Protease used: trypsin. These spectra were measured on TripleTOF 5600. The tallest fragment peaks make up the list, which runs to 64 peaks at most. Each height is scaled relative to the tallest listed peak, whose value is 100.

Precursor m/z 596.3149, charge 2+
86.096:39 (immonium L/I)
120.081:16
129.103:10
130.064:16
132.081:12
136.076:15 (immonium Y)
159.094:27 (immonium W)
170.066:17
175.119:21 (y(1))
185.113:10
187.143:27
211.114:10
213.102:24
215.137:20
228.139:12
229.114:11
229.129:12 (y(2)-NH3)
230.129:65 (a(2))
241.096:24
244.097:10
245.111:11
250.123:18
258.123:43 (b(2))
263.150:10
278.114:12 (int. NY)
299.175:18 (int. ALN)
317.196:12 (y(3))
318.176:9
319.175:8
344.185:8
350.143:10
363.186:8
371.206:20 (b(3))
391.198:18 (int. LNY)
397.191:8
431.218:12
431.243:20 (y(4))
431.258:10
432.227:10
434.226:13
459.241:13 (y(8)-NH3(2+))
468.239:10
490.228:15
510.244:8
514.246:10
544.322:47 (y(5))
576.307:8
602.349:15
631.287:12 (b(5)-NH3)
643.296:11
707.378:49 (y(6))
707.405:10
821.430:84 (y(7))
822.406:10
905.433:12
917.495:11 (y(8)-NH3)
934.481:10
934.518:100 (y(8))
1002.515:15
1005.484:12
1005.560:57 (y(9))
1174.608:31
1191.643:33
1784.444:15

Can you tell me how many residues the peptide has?
The peptide has 10 residues.

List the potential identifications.
WALNYLNAAR (confident)

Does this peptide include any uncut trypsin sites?
No.

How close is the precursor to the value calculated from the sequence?
By calculation the m/z is 596.3171, which means an error of -3.7 ppm.

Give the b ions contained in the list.
b2 and b3.

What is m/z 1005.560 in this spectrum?
The annotation at m/z 1005.560 is y(9), which stands for the last 9 residues (ALNYLNAAR), charge 1+.